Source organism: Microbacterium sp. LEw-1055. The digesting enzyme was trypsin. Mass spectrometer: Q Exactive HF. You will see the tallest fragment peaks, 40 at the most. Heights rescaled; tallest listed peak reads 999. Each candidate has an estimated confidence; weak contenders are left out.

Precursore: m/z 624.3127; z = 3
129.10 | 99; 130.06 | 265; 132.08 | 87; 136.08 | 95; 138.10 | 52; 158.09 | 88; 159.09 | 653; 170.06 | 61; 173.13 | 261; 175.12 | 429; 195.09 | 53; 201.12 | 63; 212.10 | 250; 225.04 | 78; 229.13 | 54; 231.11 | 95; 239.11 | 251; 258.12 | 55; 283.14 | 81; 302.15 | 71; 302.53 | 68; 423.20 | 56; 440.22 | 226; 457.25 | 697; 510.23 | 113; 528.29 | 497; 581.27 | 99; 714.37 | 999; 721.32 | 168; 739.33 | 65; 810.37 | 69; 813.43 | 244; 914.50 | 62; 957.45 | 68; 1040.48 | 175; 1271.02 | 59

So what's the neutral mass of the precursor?
That works out to 1869.916 Da: (m/z − 1.00728) × 3.

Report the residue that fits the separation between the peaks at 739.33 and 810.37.
The gap amounts to 71.04; the matching residue is alanine (A) at residue mass 71.04.

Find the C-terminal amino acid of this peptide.
R (arginine).

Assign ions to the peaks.
y_6 714.37
y_4 457.25
immonium W 159.09
y_5 528.29
y_1 175.12
internal-TV-CO 173.13
b_2 239.11
internal-PN 212.10
y_7 813.43
y_4-NH3 440.22
b_11-H2O 1040.48
b_8-H2O 721.32
b_5 510.23
b_6 581.27
y_1-NH3 158.09
internal-APN 283.14
b_9 810.37
b_10 957.45
b_8 739.33
internal-TV 201.12
y_8 914.50
internal-WA 258.12
y_4++ 229.13

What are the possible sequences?
THDGVAGTAFTVWAPNAR
Confidence: 99%